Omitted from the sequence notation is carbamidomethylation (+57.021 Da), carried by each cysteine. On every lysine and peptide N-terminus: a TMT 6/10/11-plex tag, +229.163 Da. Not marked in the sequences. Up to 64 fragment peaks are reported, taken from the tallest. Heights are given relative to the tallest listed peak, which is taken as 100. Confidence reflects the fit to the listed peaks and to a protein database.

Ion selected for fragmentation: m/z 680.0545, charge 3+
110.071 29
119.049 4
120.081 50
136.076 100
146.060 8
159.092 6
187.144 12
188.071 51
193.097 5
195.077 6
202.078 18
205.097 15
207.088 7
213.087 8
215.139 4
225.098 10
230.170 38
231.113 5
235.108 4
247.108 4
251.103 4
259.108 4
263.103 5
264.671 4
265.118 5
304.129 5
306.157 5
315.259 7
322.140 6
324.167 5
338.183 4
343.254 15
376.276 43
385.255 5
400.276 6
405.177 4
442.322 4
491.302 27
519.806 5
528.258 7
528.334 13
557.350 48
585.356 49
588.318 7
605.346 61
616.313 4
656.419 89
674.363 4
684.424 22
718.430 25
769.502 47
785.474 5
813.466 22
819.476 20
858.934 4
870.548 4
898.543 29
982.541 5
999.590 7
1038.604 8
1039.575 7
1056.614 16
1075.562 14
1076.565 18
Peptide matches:
- IVDVIETGYTLNDK, 99%
Mods: only the fixed ones | Chemical formula: C86[13C]8H154N18[15N]2O29 | Calculated mass: 2037.1400 Da | Precursor mass error: +0.8 ppm | Backbone bonds with an ion: 13 of 13 | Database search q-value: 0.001 | Source protein: Protein GrpE (grpE, A0AAD0YZ20) | Stretches of unproven order: none
Peak assignments:
- 376.276: y1
- 491.302: y2
- 605.346: y3
- 718.430: y4
- 819.476: y5
- 982.541: y6
- 343.254: b1
- 442.322: b2
- 557.350: b3
- 656.419: b4
- 769.502: b5
- 898.543: b6
- 999.590: b7
- 1056.614: b8
- 588.318: y3-NH3
- 1038.604: b8-H2O
- 315.259: a1
- 870.548: a6
- 187.144: internal TL-CO
- 215.139: internal TL
- 247.108: internal YT-H2O
- 265.118: internal YT
- 304.129: internal TGY-H2O
- 322.140: internal TGY
- 136.076: imm(Y)
- 230.170: tag ion

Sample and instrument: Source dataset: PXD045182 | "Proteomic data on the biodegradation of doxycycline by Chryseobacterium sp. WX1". The sample derives from Chryseobacterium sp. P567. Experimental condition: strain: WX1; material: cells; time: 24 h; medium: doxycycline degradation medium. Proteolysis: trypsin. For these measurements the instrument was Orbitrap Exploris 480 and fragmentation was done by HCD.